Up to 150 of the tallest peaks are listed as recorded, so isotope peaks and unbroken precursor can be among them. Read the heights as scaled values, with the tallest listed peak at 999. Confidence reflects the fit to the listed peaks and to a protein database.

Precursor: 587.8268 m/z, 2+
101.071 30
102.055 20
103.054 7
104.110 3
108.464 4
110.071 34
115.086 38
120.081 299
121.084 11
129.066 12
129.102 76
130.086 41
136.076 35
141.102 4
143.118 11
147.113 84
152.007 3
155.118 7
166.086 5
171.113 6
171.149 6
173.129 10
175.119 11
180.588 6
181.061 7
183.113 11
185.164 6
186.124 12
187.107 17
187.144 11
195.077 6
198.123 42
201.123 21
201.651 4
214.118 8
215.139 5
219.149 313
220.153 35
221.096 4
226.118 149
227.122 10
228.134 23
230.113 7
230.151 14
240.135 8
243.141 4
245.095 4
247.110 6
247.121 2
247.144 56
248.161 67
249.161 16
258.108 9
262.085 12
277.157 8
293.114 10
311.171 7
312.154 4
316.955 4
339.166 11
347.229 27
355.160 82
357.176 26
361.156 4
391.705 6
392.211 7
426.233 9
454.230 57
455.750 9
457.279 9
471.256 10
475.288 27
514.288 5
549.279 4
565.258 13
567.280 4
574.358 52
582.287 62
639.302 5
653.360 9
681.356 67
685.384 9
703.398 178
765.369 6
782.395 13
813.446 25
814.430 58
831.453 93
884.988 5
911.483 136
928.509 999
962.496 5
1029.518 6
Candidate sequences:
- FVPQEVQVTK - 0.99
Monoisotopic mass: 1173.6394 Da; Matched intensity: 88%; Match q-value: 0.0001; Protein match: Cytochrome b-c1 complex subunit 2, mitochondrial (uqcrc2b, Q6IQ59); Protein positions: 34-43; Organism: Danio rerio
Marked peaks: 101.071 imm(Q), 102.055 imm(E), 120.081 imm(F), 121.084 imm(F) isotope, 129.102 y1-H2O, 130.086 y1-NH3, 147.113 y1, 173.129 int. VT-CO, 183.113 int. VT-H2O, 198.123 int. PQ-CO, 201.123 int. VT, 219.149 a2, 220.153 a2 isotope, 226.118 int. PQ, 227.122 int. PQ isotope, 228.134 int. VQ, 230.113 int. QE-CO, 230.151 y2-H2O, 247.144 b2, 248.161 y2, 258.108 int. QE, 339.166 int. QEV-H2O, 347.229 y3, 355.160 int. PQE, 357.176 int. QEV, 454.230 int. VPQE, 455.750 y8-H2O++, 457.279 y4-H2O, 475.288 y4, 514.288 y9++, 574.358 y5, 582.287 int. PQEVQ, 681.356 int. PQEVQV, 685.384 y6-H2O, 703.398 y6, 813.446 y7-H2O, 814.430 y7-NH3, 831.453 y7, 911.483 y8-NH3, 928.509 y8

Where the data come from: The sample analysed here came from Danio rerio. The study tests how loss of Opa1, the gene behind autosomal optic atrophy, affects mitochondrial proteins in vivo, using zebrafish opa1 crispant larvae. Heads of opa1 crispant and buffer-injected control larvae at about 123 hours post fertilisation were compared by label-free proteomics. Sample conditions: material: larval heads. Digestion of the proteins employed trypsin. Acquired on Q Exactive. The software merged each recognised isotope cluster into one peak at charge 1.